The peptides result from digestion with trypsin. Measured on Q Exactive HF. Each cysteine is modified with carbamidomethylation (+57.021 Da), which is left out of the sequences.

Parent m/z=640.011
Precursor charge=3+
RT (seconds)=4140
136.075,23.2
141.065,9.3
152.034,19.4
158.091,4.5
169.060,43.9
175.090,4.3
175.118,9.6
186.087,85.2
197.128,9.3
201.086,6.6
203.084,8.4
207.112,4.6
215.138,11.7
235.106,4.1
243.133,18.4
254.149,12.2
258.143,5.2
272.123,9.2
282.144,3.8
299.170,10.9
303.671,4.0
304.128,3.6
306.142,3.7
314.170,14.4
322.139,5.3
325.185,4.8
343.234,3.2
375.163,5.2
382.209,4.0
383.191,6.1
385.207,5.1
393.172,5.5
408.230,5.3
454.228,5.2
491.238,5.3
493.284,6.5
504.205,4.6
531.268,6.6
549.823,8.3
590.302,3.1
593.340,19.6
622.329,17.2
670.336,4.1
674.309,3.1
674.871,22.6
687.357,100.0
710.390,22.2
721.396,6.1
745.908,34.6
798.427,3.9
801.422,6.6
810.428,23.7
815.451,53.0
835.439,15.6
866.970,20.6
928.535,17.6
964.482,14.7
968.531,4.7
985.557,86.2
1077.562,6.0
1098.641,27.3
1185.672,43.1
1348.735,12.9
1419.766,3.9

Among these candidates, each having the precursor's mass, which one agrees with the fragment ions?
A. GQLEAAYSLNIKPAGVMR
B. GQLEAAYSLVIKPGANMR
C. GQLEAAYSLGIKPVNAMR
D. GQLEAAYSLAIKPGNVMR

Answer: C, GQLEAAYSLGIKPVNAMR.

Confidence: firm
Peaks accounted for:
687.36	y6
985.56	y9
186.09	b2
815.45	y7
169.06	b2-NH3
1185.67	y11
745.91	y14++
1098.64	y10
810.43	y15++
136.08	imm(Y)
674.87	y12++
710.39	y13++
866.97	y16++
593.34	y11++
243.13	int LE
928.54	y8
314.17	int LEA
1348.74	y12
215.14	int LE-CO
299.17	b3
175.12	y1
197.13	int PV
272.12	int EAA
203.08	int AM
549.82	y10++
201.09	int EA
801.42	y15-H2O++
493.28	y9++
393.17	int AAYS
491.24	y4
408.23	y7++
322.14	int AYS
258.14	int SLG
385.21	int LEAA
968.53	y9-NH3
207.11	int AY-CO
158.09	a2
175.09	int AM-CO
670.34	y6-NH3
235.11	int AY
382.21	int PVNA
1419.77	y13
798.43	y7-NH3
282.14	b3-NH3
306.14	int AAY
304.13	int AYS-H2O
590.30	y5